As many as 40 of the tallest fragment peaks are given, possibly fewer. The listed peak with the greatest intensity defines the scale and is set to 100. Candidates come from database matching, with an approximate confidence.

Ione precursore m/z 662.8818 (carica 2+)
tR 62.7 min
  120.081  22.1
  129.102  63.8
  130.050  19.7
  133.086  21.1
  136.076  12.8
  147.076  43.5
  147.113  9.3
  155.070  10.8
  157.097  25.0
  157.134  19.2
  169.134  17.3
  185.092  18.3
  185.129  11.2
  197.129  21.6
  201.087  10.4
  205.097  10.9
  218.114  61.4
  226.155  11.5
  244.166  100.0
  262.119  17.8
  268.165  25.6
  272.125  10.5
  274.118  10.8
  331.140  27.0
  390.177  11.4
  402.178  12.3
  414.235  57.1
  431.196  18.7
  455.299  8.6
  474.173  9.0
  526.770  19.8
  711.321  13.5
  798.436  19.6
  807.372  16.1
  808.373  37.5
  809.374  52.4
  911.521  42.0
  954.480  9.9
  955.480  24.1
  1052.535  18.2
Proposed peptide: K[GG]LVDEVIPVAQ
How sure: 90%
PTMs: a diglycine remnant of ubiquitin on K1
Formula: C59H101N15O19
Intensity explained: 30%
Backbone bonds with an ion: 5 of 10
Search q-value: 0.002
Source protein: Plant Late Embryo Abundant (LEA) related (lea-1, H2FLL1)
Location: 31-41
Protein's organism: Caenorhabditis elegans
Measured neutral mass: 1323.749 Da
Termini: one end was not made by the enzyme
Order not fixed by the main ion series: K1-V3, D4-V6, P8-V9
Interpreted peaks: y1 147.076, y2 218.114, y4 414.235, b3 455.299, b6 798.436, b7 911.521, y1-NH3 130.050, y2-NH3 201.087, internal-PVA 268.165

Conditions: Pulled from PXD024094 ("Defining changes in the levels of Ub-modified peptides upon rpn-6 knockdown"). Sample source (organism): Caenorhabditis elegans. Study of how proteasome loss changes ubiquitinated peptides in young adult Caenorhabditis elegans. Day-5 adult worms were fed control vector RNAi or rpn-6 RNAi, and diGly-modified peptides were enriched and quantified label-free. Worms lysed in urea, trypsin digested, diGly (K-ε-GG) antibody enrichment of Ub-peptides, C18 StageTip cleanup, label-free LC-MS/MS on Q Exactive Plus. Sample details: material: whole worms; genotype: wild type; time: day 5 of adulthood; extract: diGly (K-ε-GG) peptide enrichment; treatment: rpn-6 RNAi. Digestion enzyme: trypsin. Fragmented by HCD.